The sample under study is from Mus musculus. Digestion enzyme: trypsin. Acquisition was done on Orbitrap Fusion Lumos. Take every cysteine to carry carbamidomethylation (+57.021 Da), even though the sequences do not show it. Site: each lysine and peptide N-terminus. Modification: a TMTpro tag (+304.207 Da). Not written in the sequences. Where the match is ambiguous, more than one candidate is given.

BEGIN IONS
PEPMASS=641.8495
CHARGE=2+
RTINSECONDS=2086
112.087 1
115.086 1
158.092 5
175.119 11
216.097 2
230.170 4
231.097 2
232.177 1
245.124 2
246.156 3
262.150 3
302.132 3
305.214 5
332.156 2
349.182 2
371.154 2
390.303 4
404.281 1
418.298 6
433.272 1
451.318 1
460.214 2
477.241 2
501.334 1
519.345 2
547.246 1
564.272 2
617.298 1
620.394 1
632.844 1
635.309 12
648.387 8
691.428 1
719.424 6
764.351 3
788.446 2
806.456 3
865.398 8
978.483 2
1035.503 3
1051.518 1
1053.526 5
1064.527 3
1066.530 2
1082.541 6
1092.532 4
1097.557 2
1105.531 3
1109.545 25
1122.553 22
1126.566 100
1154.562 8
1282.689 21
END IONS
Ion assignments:
175.12,y1 +R
262.15,y2 +S
349.18,y3 +S
477.24,y4 +Q
564.27,y5 +S
635.31,y6 +A
764.35,y7 +E
865.40,y8 +T
418.30,b1 +I
519.35,b2 +T
648.39,b3 +E
719.42,b4 +A
806.46,b5 +S
158.09,y1-NH3
245.12,y2-NH3
332.16,y3-NH3
460.21,y4-NH3
547.25,y5-NH3
617.30,y6-H2O
501.33,b2-H2O
788.45,b5-H2O
390.30,a1
620.39,a3
691.43,a4
632.84,p-H2O 2+
1282.69,p
302.13,internal-TEA
112.09,imm R-NH3
305.21,tag ion
Top candidate: ITEASQSSR
Certainty: 99%
Mods: only the fixed ones
Monoisotopic mass: 1281.6849 Da
Bonds covered: 8 of 8
From protein: N-alpha-acetyltransferase 25, NatB auxiliary subunit (Naa25, Q8BWZ3)